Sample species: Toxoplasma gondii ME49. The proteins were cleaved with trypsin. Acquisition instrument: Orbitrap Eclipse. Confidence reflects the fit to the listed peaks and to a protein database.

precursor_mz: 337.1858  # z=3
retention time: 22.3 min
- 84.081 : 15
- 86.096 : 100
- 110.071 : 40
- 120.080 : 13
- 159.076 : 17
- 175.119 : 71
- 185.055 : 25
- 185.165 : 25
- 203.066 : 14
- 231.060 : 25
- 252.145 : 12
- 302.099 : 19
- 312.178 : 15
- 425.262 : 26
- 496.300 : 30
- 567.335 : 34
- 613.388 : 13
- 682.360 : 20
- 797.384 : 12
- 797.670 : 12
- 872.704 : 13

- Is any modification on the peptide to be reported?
  No, none to report.

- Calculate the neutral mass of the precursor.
  It is 1008.536 Da, since (m/z − 1.00728) × 3 gives that value.

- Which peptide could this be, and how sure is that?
  VLDDAALHR
Confidence in the match: 99%

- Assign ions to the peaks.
  - 86.096: immonium L/I
- 110.071: immonium H
- 175.119: y1
- 185.165: a2
- 203.066: internal-DD-CO
- 231.060: internal-DD
- 302.099: internal-DDA
- 312.178: y2
- 425.262: y3
- 496.300: y4
- 567.335: y5
- 682.360: y6
- 797.384: y7